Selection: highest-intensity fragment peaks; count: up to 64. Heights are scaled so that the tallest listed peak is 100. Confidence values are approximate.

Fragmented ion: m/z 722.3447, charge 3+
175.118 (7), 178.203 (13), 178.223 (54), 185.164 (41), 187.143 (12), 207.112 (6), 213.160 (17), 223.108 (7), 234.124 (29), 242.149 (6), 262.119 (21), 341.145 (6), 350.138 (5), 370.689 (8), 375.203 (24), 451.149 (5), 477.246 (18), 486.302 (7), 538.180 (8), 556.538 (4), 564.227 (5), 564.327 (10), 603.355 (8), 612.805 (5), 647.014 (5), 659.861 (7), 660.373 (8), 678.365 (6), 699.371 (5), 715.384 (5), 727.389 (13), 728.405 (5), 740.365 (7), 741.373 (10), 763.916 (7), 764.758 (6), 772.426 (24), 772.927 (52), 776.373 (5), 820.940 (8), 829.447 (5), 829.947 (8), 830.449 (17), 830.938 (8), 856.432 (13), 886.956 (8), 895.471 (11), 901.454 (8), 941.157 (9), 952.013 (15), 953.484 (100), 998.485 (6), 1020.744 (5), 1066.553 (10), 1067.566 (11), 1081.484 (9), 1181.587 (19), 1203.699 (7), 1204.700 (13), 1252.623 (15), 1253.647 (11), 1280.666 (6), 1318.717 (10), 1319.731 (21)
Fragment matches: 175.118: y1+, 564.327: y3+, 727.389: y4+, 856.432: y5+, 953.484: y6+, 477.246: y6++, 1066.553: y7+, 1181.587: y8+, 1252.623: y9+, 213.160: b2+, 185.164: a2+, 451.149: internal-YGDD, 1067.566: y7+ isotope
Proposed sequence: VISYGDDYADLPEYFK[+114.0429]R
Posterior probability: 0.99
Close rivals: -
Mods: a diglycine remnant of ubiquitin on K16; Calculated monoisotopic mass: 2164.0113 Da; Mass error: +0.4 ppm; Intensity explained: 33%; Cleavages seen: 9 of 16; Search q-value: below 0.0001; Protein match: Protein FAM118B (FAM118B, Q9BPY3); Location: 300-316; Species: Homo sapiens; Stretches of unproven order: V1-I2, S3-Y8, F15-K16

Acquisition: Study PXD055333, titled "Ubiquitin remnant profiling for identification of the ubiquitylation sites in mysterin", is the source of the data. Organism of origin: Homo sapiens. The sample: strain: HEK293T; material: cells; genotype: mysterin RING finger mutant (H4014N) overexpression; extract: K-ε-GG ubiquitin remnant peptide enrichment. Proteins were digested with trypsin. The mass spectrometer used was Orbitrap Fusion Lumos, with HCD as the fragmentation method.